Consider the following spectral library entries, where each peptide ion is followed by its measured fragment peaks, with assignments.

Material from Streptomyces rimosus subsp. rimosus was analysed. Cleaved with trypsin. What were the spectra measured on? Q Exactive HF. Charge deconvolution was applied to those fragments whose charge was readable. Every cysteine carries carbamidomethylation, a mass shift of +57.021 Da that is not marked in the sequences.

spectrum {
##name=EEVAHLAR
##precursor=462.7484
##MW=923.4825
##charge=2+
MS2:
70.0661 ... 25
72.0817 ... 64 (imm. V)
74.0610 ... 20
84.0453 ... 19 (imm. E-H2O)
84.0816 ... 21
86.0973 ... 75 (imm. L/I)
101.0716 ... 8
102.0557 ... 25 (a1)
110.0719 ... 100 (imm. H)
112.0876 ... 8 (imm. R-NH3)
120.0814 ... 8
129.1027 ... 14
143.1183 ... 9
145.0975 ... 20
147.1132 ... 11
158.0930 ... 9 (y1-NH3)
175.1195 ... 52 (y1)
209.1040 ... 18 (int. AH)
213.0878 ... 9
225.0989 ... 13
231.0982 ... 30 (a2)
241.0822 ... 16 (b2-H2O)
246.1568 ... 21 (y2)
248.6539 ... 36 (y4++)
259.0931 ... 39 (b2)
312.1548 ... 9
340.1512 ... 12 (b3-H2O)
359.2409 ... 38 (y3)
496.3006 ... 48 (y4)
506.2465 ... 9
518.2954 ... 8
534.2436 ... 15
567.3383 ... 84 (y5)
605.2822 ... 10
605.3297 ... 24
666.4062 ... 52 (y6)
683.4128 ... 27
777.4395 ... 9 (y7-H2O)
870.4403 ... 9
906.4823 ... 35
}
Confidence: 99%

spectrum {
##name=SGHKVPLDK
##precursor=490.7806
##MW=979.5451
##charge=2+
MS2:
70.0660 ... 63 (imm. P)
72.0815 ... 18 (imm. V)
74.0610 ... 12
84.0454 ... 7
84.0815 ... 55 (imm. K-NH3)
86.0971 ... 30 (imm. L/I)
91.0581 ... 14
101.0714 ... 15
106.0470 ... 10
110.0719 ... 100 (imm. H)
110.7930 ... 5
113.0717 ... 6
115.0879 ... 9
129.1028 ... 59 (y1-H2O)
130.0864 ... 17 (y1-NH3)
136.0766 ... 6
147.1130 ... 38 (y1)
166.5670 ... 5
175.1200 ... 32
191.0932 ... 28
215.1407 ... 8
226.1191 ... 12
248.1611 ... 11
262.1395 ... 11 (y2)
266.1630 ... 10 (int. HK)
282.1198 ... 6 (b3)
308.9933 ... 5
315.2047 ... 6
370.3501 ... 6
410.2163 ... 13 (b4)
418.7546 ... 16 (y7++)
419.9952 ... 11
420.9929 ... 13
458.7472 ... 25
459.2354 ... 7
472.2788 ... 30 (y4)
509.2847 ... 16 (b5)
655.2410 ... 6
682.9108 ... 6
745.3724 ... 14
}
Confidence: 99%

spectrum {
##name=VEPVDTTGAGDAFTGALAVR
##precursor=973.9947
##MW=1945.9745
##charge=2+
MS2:
136.0765 ... 10
169.1341 ... 19 (int. PV-CO)
175.1196 ... 25 (y1)
191.0843 ... 10
197.1291 ... 12 (int. PV)
201.1243 ... 8 (a2)
229.1187 ... 8 (b2)
312.1556 ... 33 (int. PVD)
345.2253 ... 7 (y3)
395.2005 ... 8
671.3735 ... 20
834.4915 ... 7 (y8)
859.9425 ... 14 (y18++)
860.4321 ... 33
899.4872 ... 9
905.5253 ... 17 (y9)
959.4965 ... 19
999.5264 ... 11
1020.5516 ... 7 (y10)
1077.5736 ... 44 (y11)
1108.5494 ... 11
1127.6010 ... 7
1148.6060 ... 15 (y12)
1159.6075 ... 7
1205.6342 ... 48 (y13)
1240.6805 ... 9
1241.6681 ... 7
1255.6594 ... 8
1306.6765 ... 29 (y14)
1313.6775 ... 11
1363.6951 ... 7
1383.6737 ... 7
1384.6949 ... 7
1407.7251 ... 22 (y15)
1522.7499 ... 40 (y16)
1677.7841 ... 17
1700.8702 ... 8 (y18-H2O)
1718.8737 ... 10 (y18)
1928.9963 ... 11
1945.9893 ... 100
}
Confidence: 99%